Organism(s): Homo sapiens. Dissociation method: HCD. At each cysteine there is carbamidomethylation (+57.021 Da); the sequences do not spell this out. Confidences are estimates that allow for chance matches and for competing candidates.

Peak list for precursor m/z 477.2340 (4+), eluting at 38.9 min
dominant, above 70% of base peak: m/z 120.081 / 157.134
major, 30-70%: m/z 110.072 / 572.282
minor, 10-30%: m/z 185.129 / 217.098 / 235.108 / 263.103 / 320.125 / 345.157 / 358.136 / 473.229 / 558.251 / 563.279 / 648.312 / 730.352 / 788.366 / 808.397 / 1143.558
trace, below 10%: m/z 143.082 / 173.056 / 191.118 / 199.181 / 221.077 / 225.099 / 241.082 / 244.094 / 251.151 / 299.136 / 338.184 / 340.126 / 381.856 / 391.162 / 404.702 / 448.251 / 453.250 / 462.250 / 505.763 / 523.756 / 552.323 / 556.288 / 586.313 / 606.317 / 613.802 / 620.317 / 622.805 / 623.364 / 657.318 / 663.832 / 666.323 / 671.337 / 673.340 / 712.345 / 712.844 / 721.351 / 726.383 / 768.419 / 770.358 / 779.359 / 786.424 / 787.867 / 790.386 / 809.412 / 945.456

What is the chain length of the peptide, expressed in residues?
18 amino acid residues.

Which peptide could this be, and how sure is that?
AIFDGASTPTHHLSLHSD
Assignment confidence: 0.99

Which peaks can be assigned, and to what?
110.072 (H immonium) | 120.081 (F immonium) | 157.134 (a2) | 173.056 (internal-DG) | 185.129 (b2) | 221.077 (y2) | 225.099 (internal-HS) | 235.108 (internal-FD-CO) | 244.094 (internal-DGA) | 251.151 (internal-HL) | 263.103 (internal-FD) | 320.125 (internal-FDG) | 338.184 (internal-HLS) | 340.126 (y3-H2O) | 358.136 (y3) | 381.856 (y10³⁺) | 391.162 (internal-FDGA) | 404.702 (y7²⁺) | 473.229 (y8²⁺) | 523.756 (y9²⁺) | 558.251 (y5) | 563.279 (y10-H2O²⁺) | 572.282 (y10²⁺) | 586.313 (internal-PTHHL) | 613.802 (y11-H2O²⁺) | 622.805 (y11²⁺) | 657.318 (y12-H2O²⁺) | 666.323 (y12²⁺) | 671.337 (y6) | 673.340 (internal-PTHHLS) | 721.351 (y14-H2O²⁺) | 730.352 (y14²⁺) | 787.867 (y15²⁺) | 788.366 (y15²⁺ isotope) | 790.386 (y7-H2O) | 808.397 (y7) | 945.456 (y8) | 1143.558 (y10)

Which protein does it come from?
Cerebral cavernous malformations 2 protein (CCM2, Q9BSQ5), residues 232 to 249.

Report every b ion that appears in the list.
b2.

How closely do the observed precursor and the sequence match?
Calc. m/z 477.2327, error +2.7 ppm.

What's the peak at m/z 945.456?
The peak at m/z 945.456 is y8: the last 8 residues (HHLSLHSD), charge 1+.